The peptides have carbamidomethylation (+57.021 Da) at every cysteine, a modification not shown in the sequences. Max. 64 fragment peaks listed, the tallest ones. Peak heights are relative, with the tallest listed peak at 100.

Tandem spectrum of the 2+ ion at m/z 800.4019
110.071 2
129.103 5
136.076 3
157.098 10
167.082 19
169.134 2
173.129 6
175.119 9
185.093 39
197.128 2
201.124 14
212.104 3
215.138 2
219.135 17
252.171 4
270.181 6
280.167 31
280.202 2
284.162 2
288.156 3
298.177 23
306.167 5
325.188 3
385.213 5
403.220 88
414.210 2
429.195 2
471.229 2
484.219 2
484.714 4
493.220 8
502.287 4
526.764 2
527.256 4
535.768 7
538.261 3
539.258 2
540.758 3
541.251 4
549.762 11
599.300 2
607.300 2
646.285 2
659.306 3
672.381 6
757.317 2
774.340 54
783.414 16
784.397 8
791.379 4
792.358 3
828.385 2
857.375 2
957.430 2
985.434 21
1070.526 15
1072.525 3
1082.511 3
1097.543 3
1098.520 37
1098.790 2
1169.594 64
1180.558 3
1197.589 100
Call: GASGTREDPNLVPSIS
Confidence: almost certain
Could also be: none
Bond coverage: 8 of 15
From protein: Cytochrome c oxidase subunit 5B, mitochondrial (COX5B, P10606)
Position in protein: 69-84
Taxon: Homo sapiens
Precursor neutral mass: 1598.789 Da
Peak assignments: 157.10 is int PS-CO; 167.08 is int PS-H2O; 169.13 is int VP-CO; 185.09 is int PS; 197.13 is int VP; 201.12 is y2-H2O; 212.10 is int PN; 219.14 is y2; 280.17 is int PSI-H2O; 284.16 is int VPS; 288.16 is y3-H2O; 298.18 is int PSI; 306.17 is y3; 325.19 is int PNL; 385.21 is y4-H2O; 403.22 is y4; 484.22 is b10-H2O^2; 484.71 is b10-NH3^2; 493.22 is b10^2; 502.29 is y5; 540.76 is b11-H2O^2; 541.25 is b11-NH3^2; 549.76 is b11^2; 599.30 is b12^2; 659.31 is b7; 757.32 is b8-NH3; 774.34 is b8; 985.43 is b10; 1070.53 is y10; 1098.52 is b11; 1169.59 is a12; 1180.56 is b12-NH3; 1197.59 is b12

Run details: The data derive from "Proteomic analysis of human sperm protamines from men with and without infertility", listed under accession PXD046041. The sample analysed here came from Homo sapiens. The sample: material: sperm; extract: acid-extracted protamines, gel bands of protamine 1 and 2. Protein cleavage by trypsin. Recorded on Orbitrap Fusion Lumos.